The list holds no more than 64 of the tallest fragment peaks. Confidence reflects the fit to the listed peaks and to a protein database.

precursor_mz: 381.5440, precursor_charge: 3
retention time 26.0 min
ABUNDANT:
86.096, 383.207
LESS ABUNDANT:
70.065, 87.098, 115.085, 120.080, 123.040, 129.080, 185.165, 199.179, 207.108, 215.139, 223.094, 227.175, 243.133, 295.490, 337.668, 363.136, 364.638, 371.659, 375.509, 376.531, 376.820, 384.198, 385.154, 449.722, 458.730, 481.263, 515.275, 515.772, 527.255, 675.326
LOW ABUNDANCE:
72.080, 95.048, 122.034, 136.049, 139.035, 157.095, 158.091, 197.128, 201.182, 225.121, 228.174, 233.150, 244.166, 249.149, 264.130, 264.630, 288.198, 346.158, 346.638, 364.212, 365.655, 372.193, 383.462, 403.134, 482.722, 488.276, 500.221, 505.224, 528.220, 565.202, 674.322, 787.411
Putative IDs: {"LIELFGGEHK": "99%"}
Mass error: -2.6 ppm; Share of listed intensity explained: 47%; Source protein: Recombination-associated protein RdgC (rdgC, G4SVE3); Measured neutral mass: 1141.610 Da
Fragment ions:
207.108,y3++
527.255,y5
264.130,y5++
674.322,y6
337.668,y6++
787.411,y7
458.730,y8++
515.275,y9++
227.175,b2
449.722,y8-H2O++
199.179,a2
215.139,int. IE-CO
225.121,int. IE-H2O
243.133,int. IE
86.096,immonium L/I
120.080,immonium F
87.098,immonium L/I isotope

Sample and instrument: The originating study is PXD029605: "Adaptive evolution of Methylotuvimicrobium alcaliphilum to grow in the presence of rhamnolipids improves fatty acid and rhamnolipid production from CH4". The sample was sourced from Methylotuvimicrobium alcaliphilum 20Z. Conditions of this sample: material: cells; medium: Pi medium with methane. enzyme=trypsin. Which instrument? 6550 iFunnel Q-TOF LC/MS.